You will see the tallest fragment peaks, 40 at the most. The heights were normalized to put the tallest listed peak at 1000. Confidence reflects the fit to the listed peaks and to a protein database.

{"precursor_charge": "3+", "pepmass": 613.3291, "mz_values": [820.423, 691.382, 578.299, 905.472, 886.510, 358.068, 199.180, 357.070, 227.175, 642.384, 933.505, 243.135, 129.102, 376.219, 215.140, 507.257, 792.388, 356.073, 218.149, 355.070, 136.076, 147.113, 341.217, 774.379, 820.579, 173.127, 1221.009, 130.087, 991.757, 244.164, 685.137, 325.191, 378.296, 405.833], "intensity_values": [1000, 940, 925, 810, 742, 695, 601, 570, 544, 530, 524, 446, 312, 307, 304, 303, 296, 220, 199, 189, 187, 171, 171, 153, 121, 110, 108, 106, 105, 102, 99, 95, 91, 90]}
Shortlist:
1. YGKLNESIIEIAMSAAK	99%
Modified residues: none | Mass error: -0.0 ppm | Matched intensity: 67% | Bonds covered: 9 of 16 | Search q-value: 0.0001 | Protein: Acetoacetyl-CoA thiolase (NVIE_020330, A0A060HM92) | Position in protein: 15-31 | Species: Nitrososphaera viennensis | Observed mass: 1836.965 Da
Ions assigned:
y1-H2O	129.102
y1-NH3	130.087
Y immonium	136.076
y1	147.113
int(II-CO)	199.180
int(IE-CO)	215.140
y2	218.149
int(II)	227.175
int(IE)	243.135
y4	376.219
y5	507.257
y6	578.299
y7	691.382
b7-H2O	774.379
b7	792.388
y8	820.423
b8	905.472
y9	933.505

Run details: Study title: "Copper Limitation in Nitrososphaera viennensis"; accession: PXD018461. The sample comes from Nitrososphaera viennensis EN76. Sample conditions: strain: EN76; material: cells; treatment: copper limitation (TETA chelator); time: 13 days; extract: TRIzol protein extract. The peptides come from proteins digested with trypsin. Acquisition was done on Q Exactive Plus. The software merged each recognised isotope cluster into one peak at charge 1.